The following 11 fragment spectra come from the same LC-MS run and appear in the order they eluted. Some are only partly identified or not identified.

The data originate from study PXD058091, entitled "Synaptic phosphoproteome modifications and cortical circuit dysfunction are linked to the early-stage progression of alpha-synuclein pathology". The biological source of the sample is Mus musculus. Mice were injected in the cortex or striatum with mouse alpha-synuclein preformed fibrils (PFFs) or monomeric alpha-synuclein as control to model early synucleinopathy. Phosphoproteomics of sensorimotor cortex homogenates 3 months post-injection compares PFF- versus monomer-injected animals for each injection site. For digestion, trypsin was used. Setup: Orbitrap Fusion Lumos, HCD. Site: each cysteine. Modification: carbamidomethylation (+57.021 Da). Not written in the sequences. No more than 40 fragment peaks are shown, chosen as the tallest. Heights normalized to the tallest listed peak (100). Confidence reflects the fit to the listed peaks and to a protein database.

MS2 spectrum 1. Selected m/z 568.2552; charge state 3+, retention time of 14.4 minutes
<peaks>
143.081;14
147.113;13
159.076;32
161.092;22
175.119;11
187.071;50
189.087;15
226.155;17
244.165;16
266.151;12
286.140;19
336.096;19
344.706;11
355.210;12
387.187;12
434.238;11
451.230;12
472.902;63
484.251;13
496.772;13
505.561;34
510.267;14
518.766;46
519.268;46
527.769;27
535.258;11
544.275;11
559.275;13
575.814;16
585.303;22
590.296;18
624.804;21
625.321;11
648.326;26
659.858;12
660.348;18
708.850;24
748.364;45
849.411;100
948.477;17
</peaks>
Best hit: STPAS[Phospho]PVQS[Phospho]PSKAGTK
Certainty: 80%
Not ruled out: none
Neutral mass: 1701.744 Da
Assigned peaks: 147.113: y1 | 161.092: a2 | 189.087: b2 | 286.140: b3 | 344.706: y7(2+) | 505.561: y14(3+) | 590.296: y11(2+) | 624.804: y12-H3PO4(2+) | 708.850: y14-H3PO4(2+)
Looks chimeric with: DAVTYTEHAK/2 at m/z 567.78, with 187.071: b2 | 355.210: y3 | 387.187: b4 | 484.251: y4 | 585.303: y5 | 748.364: y6 | 849.411: y7 | 948.477: y8

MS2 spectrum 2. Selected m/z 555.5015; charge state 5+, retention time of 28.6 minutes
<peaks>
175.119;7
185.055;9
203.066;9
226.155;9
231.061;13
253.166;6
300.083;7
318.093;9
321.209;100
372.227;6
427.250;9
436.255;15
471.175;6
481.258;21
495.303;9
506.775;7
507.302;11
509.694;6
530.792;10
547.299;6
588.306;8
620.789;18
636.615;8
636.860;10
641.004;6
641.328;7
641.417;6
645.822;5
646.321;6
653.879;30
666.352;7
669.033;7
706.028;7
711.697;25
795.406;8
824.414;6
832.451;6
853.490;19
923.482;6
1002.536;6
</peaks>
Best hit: DDSVKPKPEEDVKPVKEPDIRPQK
Certainty: 90%
Not ruled out: none
Calculated monoisotopic mass: 2772.4658 Da; Source protein: BRO1 domain-containing protein BROX (Brox, Q8K2Q7); Neutral mass: 2772.471 Da; Order not fixed by the main ion series: V4-K7, P8-D11, V12-K13, P14-E17, P18-D19, I20-R21, P22-K24
Assigned peaks: 203.066: a2 | 226.155: internal-KP | 231.061: b2 | 300.083: b3-H2O | 318.093: b3 | 321.209: y5(2+) | 372.227: y3 | 427.250: y7(2+) | 436.255: y11(3+) | 471.175: internal-PEED | 495.303: internal-IRPQ | 620.789: b11(2+) | 641.004: b17(3+) | 641.417: y5 | 653.879: y11(2+) | 666.352: internal-PVKEPD | 711.697: b19(3+) | 853.490: y7 | 1002.536: y17(2+)

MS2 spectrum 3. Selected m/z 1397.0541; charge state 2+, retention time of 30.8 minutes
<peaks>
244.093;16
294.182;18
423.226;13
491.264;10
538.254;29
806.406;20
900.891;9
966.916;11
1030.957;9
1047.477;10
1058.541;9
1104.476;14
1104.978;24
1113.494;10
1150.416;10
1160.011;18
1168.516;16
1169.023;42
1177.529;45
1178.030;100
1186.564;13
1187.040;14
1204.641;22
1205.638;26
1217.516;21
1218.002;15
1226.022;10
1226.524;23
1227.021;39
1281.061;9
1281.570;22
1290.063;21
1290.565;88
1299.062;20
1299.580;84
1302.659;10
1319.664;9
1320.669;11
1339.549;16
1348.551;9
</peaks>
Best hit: ENPPVEDS[Phospho]S[Phospho]DEDDKRNPGNLYDK
Certainty: 60%
Not ruled out: none
Neutral mass: 2792.094 Da
Assigned peaks: 244.093: b2 | 806.406: y7 | 1058.541: y9-H2O | 1204.641: y10 | 1205.638: y10 M+1 | 1217.516: b21-H3PO4(2+) | 1226.524: y21-H3PO4(2+) | 1227.021: y21-H3PO4(2+) M+1 | 1302.659: y11-NH3 | 1319.664: y11 | 1320.669: y11 M+1

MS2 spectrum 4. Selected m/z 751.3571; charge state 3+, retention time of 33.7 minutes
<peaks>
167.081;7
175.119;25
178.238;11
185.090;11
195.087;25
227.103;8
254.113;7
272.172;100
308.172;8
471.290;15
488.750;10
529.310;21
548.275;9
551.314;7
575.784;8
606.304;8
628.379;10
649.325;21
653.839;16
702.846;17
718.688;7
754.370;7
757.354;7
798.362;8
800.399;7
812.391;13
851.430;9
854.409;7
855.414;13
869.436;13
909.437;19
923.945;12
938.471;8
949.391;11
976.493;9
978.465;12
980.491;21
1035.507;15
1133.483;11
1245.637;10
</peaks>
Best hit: GHLSRPEAQSLS[Phospho]PYTTSANR
Certainty: 90%
Not ruled out: GHLSRPEAQS[Phospho]LSPYTTSANR, probability 5%
Calculated monoisotopic mass: 2251.0383 Da; Source protein: Metastasis-associated protein MTA2 (Mta2, Q9R190); Neutral mass: 2251.049 Da; Order not fixed by the main ion series: G1-H2, S4-Q9, S10-S12, T16-N19
Assigned peaks (best match): 175.119: y1 | 195.087: b2 | 308.172: b3 | 488.750: b9(2+) | 548.275: y5 | 649.325: y6 | 718.688: parent-H3PO4(3+) | 812.391: y7 | 909.437: y8 | 976.493: b9 | 978.465: y9-H3PO4 | 980.491: y18-H3PO4(2+) | 1245.637: b12-H3PO4

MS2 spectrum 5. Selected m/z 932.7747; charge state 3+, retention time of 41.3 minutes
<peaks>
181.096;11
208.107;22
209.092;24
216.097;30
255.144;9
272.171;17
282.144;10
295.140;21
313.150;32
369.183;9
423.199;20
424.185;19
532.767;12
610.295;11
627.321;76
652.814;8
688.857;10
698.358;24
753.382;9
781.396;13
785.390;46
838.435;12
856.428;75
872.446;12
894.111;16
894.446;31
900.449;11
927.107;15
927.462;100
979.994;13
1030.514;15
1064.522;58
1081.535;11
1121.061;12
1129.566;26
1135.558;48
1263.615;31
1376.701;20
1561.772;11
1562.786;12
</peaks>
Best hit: QPSQPTTSQS[Phospho]LGQLQAHAASAPGSNPR
Certainty: 80%
Not ruled out: QPSQPTTS[Phospho]QSLGQLQAHAASAPGSNPR, probability 15%
Neutral mass: 2795.302 Da
Assigned peaks (best match): 208.107: b2-H2O | 209.092: b2-NH3 | 216.097: internal-SQ | 255.144: y2-NH3 | 272.171: y2 | 295.140: b3-H2O | 313.150: b3 | 423.199: b4-H2O | 424.185: b4-NH3 | 532.767: y11(2+) | 610.295: y6-NH3 | 627.321: y6 | 688.857: y14(2+) | 698.358: y7 | 781.396: y16(2+) | 785.390: y8 | 856.428: y9 | 872.446: y18-H3PO4(2+) | 927.462: y10 | 979.994: y20-H3PO4(2+) | 1030.514: y21-H3PO4(2+) | 1064.522: y11 | 1129.566: y23-H3PO4(2+) | 1135.558: y12 | 1263.615: y13 | 1376.701: y14 | 1561.772: y16 | 1562.786: y16 M+1

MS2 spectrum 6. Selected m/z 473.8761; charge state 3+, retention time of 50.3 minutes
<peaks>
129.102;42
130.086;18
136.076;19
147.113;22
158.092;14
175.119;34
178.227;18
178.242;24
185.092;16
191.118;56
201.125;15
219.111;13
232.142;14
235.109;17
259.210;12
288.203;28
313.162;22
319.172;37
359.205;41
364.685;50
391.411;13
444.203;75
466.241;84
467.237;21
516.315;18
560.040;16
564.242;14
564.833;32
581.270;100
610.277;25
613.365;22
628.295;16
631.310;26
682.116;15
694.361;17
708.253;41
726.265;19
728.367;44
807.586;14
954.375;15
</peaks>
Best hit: SRS[Phospho]MPSLDFSGR
Certainty: 75%
Not ruled out: S[Phospho]RSMPSLDFSGR, probability 25%
Source protein: Sorbin and SH3 domain-containing protein 1 (Sorbs1, Q62417); Neutral mass: 1418.606 Da
Assigned peaks (best match): 158.092: y1-NH3 | 175.119: y1 | 185.092: internal-PS | 201.125: internal-SL | 232.142: y2 | 235.109: internal-FS | 313.162: b3-H3PO4 | 319.172: y3 | 444.203: b4-H3PO4 | 466.241: y4 | 564.242: y5-NH3 | 581.270: y5 | 628.295: b6-H3PO4 | 694.361: y6 | 708.253: b6-H2O | 726.265: b6 | 954.375: b8

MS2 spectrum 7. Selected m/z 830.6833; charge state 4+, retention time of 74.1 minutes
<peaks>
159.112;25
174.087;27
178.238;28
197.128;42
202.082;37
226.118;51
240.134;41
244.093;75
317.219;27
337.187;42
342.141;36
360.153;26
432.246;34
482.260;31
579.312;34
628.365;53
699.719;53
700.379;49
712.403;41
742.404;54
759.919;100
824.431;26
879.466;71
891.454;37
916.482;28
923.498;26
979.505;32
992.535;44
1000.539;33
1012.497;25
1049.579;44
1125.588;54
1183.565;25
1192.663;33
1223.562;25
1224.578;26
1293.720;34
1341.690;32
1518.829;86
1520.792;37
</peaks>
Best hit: NSSAITS[Phospho]PKGSLPPAALEPQTTVIHNPVDGIK
Certainty: 75%
Not ruled out: NSSAITSPKGS[Phospho]LPPAALEPQTTVIHNPVDGIK, probability 10%; NSS[Phospho]AITSPKGSLPPAALEPQTTVIHNPVDGIK, probability 10%; NSSAIT[Phospho]SPKGSLPPAALEPQTTVIHNPVDGIK, probability 5%
Source protein: Calcium/calmodulin-dependent protein kinase type II subunit beta (Camk2b, P28652); Neutral mass: 3318.704 Da
Assigned peaks (best match): 159.112: y3(2+) | 174.087: a2 | 197.128: internal-PV | 202.082: b2 | 226.118: internal-PQ | 240.134: internal-PAA | 317.219: y3 | 337.187: internal-PPAA | 342.141: b4-H2O | 360.153: b4 | 432.246: y4 | 482.260: internal-PAALE | 579.312: internal-PPAALE | 628.365: y6 | 699.719: y20(3+) | 742.404: y7 | 759.919: y14(2+) | 824.431: y15(2+) | 879.466: y8 | 916.482: y17(2+) | 992.535: y9 | 1000.539: y19(2+) | 1012.497: b11-H3PO4 | 1125.588: b12-H3PO4 | 1192.663: y11 | 1223.562: b12 | 1293.720: y12 | 1518.829: y14

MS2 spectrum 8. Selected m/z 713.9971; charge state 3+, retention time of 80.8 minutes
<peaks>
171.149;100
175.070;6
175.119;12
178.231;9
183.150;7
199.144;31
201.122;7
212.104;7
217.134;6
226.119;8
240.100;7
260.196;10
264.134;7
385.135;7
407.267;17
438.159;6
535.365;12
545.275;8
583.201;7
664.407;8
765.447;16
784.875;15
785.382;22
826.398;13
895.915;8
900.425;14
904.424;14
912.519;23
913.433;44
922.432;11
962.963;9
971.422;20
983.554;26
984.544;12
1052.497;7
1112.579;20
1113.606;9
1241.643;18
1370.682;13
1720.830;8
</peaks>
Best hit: VVSSTS[Phospho]EEEEAFTEKFLK
Certainty: 75%
Not ruled out: VVSS[Phospho]TSEEEEAFTEKFLK, probability 10%; VVS[Phospho]STSEEEEAFTEKFLK, probability 10%; VVSST[Phospho]SEEEEAFTEKFLK, probability 5%
Source protein: Oxidation resistance protein 1 (Oxr1, Q4KMM3); Neutral mass: 2138.969 Da
Assigned peaks (best match): 171.149: a2 | 175.070: internal-SS | 199.144: b2 | 260.196: y2 | 407.267: y3 | 535.365: y4 | 664.407: y5 | 765.447: y6 | 784.875: y13-H3PO4(2+) | 785.382: y13-H3PO4(2+) M+1 | 912.519: y7 | 922.432: y16-H3PO4(2+) | 971.422: y16(2+) | 983.554: y8 | 1241.643: y10 | 1370.682: y11

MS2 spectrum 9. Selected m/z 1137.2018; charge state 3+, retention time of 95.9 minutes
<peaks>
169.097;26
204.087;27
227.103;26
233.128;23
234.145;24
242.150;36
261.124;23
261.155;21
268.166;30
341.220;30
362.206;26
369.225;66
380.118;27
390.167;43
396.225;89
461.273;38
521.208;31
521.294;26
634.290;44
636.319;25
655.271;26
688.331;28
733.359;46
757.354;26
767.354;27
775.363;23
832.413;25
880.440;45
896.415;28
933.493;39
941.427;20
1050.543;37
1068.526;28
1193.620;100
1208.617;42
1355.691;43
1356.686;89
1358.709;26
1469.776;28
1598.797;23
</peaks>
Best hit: LQSTEFS[Phospho]PSGSEAGSPGLQIYPYEMLVVTNK
Certainty: 25%
Not ruled out: LQSTEFSPSGSEAGS[Phospho]PGLQIYPYEMLVVTNK, probability 20%; LQS[Phospho]TEFSPSGSEAGSPGLQIYPYEMLVVTNK, probability 20%; LQST[Phospho]EFSPSGSEAGSPGLQIYPYEMLVVTNK, probability 15%
Neutral mass: 3408.584 Da
Assigned peaks (best match): 242.150: b2 | 261.155: y2 | 268.166: internal-PGL | 362.206: y3 | 390.167: internal-PYE | 396.225: internal-PGLQ | 461.273: y4 | 521.208: internal-PYEM | 634.290: internal-PYEML | 688.331: b6-H2O | 733.359: internal-PYEMLV | 775.363: b7-H3PO4 | 933.493: y8 | 1193.620: y10 | 1356.686: y11 | 1469.776: y12

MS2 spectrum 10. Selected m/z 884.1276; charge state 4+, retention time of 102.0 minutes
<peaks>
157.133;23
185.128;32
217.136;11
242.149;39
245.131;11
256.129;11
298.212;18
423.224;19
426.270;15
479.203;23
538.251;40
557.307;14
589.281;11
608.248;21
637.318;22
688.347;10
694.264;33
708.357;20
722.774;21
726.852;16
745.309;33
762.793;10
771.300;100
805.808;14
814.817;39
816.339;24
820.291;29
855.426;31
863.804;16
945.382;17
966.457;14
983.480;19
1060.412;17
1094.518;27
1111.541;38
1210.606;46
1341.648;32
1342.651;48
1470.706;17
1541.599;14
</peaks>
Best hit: SSVSDLVNSLTSEMLMLSPGS[Phospho]EEDEAHEGCSR
Certainty: 90%
Not ruled out: none
Calculated monoisotopic mass: 3532.4681 Da; Source protein: Synaptotagmin-7 (Syt7, Q9R0N7); Neutral mass: 3532.481 Da; Order not fixed by the main ion series: S1-L6, N8-L17, P19-E23, G29-R32
Assigned peaks: 217.136: internal-ML-CO | 245.131: internal-ML | 256.129: b3-H2O | 479.203: y4 | 589.281: b6 | 608.248: y5 | 688.347: b7 | 694.264: y12-H3PO4(2+) | 722.774: y13-H3PO4(2+) | 745.309: y6 | 771.300: y14-H3PO4(2+) | 814.817: y15-H3PO4(2+) | 816.339: y7 | 820.291: y14(2+) | 863.804: y15(2+) | 945.382: y8 | 1060.412: y9 | 1541.599: y14-H3PO4
Looks chimeric with: ALLQMVQQFAVDFEK/2 at m/z 883.96, with 185.128: b2 | 298.212: b3 | 423.224: y3 | 426.270: b4 | 538.251: y4 | 637.318: y5 | 708.357: y6 | 855.426: y7 | 983.480: y8 | 1111.541: y9 | 1210.606: y10 | 1341.648: y11

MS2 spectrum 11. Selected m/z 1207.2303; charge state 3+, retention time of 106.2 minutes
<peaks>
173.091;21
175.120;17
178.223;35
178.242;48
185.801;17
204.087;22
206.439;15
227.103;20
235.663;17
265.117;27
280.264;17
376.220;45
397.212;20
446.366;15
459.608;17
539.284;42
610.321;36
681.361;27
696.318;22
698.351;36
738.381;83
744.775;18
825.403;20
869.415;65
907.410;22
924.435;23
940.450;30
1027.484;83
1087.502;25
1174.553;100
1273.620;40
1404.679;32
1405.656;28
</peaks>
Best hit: [Acetyl]-ADIKNNPEYSSFFGVMGASSAMVFSAMGAAYGTAK
Certainty: 85%
Not ruled out: none
Calculated monoisotopic mass: 3618.6469 Da; Neutral mass: 3618.669 Da; Order not fixed by the main ion series: A1-N6, P7-E8, S11-A18, S19-A21, V23-F24, G32-K35
Assigned peaks: 173.091: internal-TA | 227.103: internal-PE | 376.220: y4 | 539.284: y5 | 610.321: y6 | 681.361: y7 | 696.318: b12-NH3(2+) | 698.351: b6 | 738.381: y8 | 825.403: y17(2+) | 869.415: y9 | 907.410: b8-NH3 | 924.435: b8 | 940.450: y10 | 1027.484: y11 | 1087.502: b9 | 1174.553: b10 | 1273.620: y13 | 1404.679: y14